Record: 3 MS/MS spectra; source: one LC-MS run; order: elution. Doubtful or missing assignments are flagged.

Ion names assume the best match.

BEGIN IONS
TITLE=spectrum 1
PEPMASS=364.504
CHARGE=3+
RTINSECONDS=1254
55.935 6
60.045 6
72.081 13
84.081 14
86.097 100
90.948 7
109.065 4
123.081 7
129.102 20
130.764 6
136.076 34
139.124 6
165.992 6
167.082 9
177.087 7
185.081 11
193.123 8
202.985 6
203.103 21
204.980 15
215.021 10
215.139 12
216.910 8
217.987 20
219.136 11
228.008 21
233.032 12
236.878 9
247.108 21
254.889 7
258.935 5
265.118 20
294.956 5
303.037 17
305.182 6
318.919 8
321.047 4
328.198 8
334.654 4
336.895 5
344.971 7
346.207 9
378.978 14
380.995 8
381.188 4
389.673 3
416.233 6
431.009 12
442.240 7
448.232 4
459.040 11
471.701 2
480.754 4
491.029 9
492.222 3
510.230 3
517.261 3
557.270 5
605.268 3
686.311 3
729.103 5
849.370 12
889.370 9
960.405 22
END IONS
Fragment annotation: {"177.09": "y2", "305.18": "y3", "442.24": "y4", "557.27": "y5", "686.31": "y6", "849.37": "y7", "334.65": "y6-H2O++", "960.41": "y8-H2O", "215.14": "a2", "381.19": "int. DHK", "510.23": "int. EDHK", "60.05": "Imm-S", "84.08": "Imm-K-NH3", "86.10": "Imm-L/I", "136.08": "Imm-Y"}
Peptide call: LEYEDHKSA - secure, 98%

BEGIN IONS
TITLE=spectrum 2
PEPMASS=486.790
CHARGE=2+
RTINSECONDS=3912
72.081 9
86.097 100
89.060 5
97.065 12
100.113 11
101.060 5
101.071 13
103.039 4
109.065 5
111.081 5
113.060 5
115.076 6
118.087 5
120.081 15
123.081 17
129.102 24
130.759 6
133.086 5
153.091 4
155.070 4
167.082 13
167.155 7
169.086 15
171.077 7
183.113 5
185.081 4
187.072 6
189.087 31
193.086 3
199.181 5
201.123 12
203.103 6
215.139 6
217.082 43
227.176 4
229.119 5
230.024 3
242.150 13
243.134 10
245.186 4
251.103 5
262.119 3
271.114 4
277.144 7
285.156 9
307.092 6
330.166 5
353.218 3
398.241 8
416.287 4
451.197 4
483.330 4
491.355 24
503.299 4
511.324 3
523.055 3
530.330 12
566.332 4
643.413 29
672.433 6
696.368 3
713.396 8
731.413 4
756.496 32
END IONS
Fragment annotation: {"118.09": "y1", "416.29": "y4", "530.33": "y5", "643.41": "y6", "756.50": "y7", "217.08": "b2", "330.17": "b3", "189.09": "a2", "199.18": "int. IL-CO", "215.14": "int. EI-CO", "227.18": "int. IL", "243.13": "int. EI", "285.16": "int. LNG", "398.24": "int. ILNG", "72.08": "Imm-V", "86.10": "Imm-L/I"}
Peptide call: SEILNGIKV - probable, 90%

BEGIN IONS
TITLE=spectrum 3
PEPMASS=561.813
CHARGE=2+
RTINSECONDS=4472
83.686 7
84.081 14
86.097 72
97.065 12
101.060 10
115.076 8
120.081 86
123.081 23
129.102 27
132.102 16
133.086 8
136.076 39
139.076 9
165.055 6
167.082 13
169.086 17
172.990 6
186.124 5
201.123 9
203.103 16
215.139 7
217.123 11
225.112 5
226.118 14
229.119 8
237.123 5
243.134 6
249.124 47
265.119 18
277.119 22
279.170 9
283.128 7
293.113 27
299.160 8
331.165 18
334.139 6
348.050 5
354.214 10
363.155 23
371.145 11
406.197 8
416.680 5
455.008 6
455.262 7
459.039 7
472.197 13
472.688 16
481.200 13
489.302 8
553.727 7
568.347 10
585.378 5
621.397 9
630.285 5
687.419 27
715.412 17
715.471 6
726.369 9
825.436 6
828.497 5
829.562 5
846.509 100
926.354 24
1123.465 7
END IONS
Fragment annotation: {"132.10": "y1", "279.17": "y2", "621.40": "y5", "846.51": "y7", "277.12": "b2", "828.50": "y7-H2O", "249.12": "a2", "354.21": "int. PQK", "455.26": "int. PQKT", "568.35": "int. PQKTL", "715.41": "int. PQKTLF", "84.08": "Imm-K-NH3", "86.10": "Imm-L/I", "120.08": "Imm-F"}
Peptide call: FEPQKTLFI - favoured, 75%

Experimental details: The sample was prepared from Homo sapiens. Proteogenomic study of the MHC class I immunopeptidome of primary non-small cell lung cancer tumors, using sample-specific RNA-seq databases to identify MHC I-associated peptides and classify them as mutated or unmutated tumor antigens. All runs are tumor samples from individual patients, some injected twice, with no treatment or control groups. Experimental condition: material: lung tumor tissue; clinical group: non-small cell lung carcinoma; extract: MHC class I immunoprecipitation (W6/32), eluted peptides. The samples were not digested with a protease. Acquisition instrument: orbitrap.